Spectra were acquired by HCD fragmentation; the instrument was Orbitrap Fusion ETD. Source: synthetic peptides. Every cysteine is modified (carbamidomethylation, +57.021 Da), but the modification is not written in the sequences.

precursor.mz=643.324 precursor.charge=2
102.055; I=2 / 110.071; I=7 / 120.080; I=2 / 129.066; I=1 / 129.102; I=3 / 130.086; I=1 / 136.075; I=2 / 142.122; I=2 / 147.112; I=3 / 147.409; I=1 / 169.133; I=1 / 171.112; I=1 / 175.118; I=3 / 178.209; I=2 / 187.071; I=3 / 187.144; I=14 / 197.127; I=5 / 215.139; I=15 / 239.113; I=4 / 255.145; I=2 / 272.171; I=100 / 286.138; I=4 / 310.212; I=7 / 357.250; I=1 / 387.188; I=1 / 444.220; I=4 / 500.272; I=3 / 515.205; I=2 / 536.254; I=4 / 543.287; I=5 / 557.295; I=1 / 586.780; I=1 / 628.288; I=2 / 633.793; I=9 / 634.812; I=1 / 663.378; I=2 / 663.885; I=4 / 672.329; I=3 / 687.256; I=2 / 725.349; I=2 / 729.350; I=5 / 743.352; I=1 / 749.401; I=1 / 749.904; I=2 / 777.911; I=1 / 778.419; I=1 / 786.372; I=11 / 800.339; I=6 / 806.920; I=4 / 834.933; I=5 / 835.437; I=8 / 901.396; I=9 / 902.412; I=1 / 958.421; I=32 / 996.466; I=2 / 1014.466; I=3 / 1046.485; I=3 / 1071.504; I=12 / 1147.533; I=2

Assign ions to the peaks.
m/z 175.118: y1 +R
m/z 272.171: y2 +P
m/z 444.220: y4 +GD
m/z 543.287: y5 +V
m/z 672.329: y6 +E
m/z 729.350: y7 +G
m/z 786.372: y8 +G
m/z 901.396: y9 +D
m/z 958.421: y10 +G
m/z 1071.504: y11 +I
m/z 536.254: y11++
m/z 586.780: y12++ +T
m/z 215.139: b2 +LT
m/z 500.272: b5 +IGD
m/z 557.295: b6 +G
m/z 743.352: b8 +GE
m/z 1014.466: b11 +VGD
m/z 255.145: y2-NH3
m/z 197.127: b2-H2O
m/z 310.212: b3-H2O
m/z 725.349: b8-H2O
m/z 996.466: b11-H2O
m/z 187.144: a2
m/z 634.812: precursor-NH3++
m/z 171.112: internal IG
m/z 187.071: internal GE
m/z 286.138: internal IGD
m/z 387.188: internal TIGD
m/z 102.055: immonium E
m/z 902.412: y9 13C

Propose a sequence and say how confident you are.
LTIGDGGEVGDPR
Confidence in the match: 0.99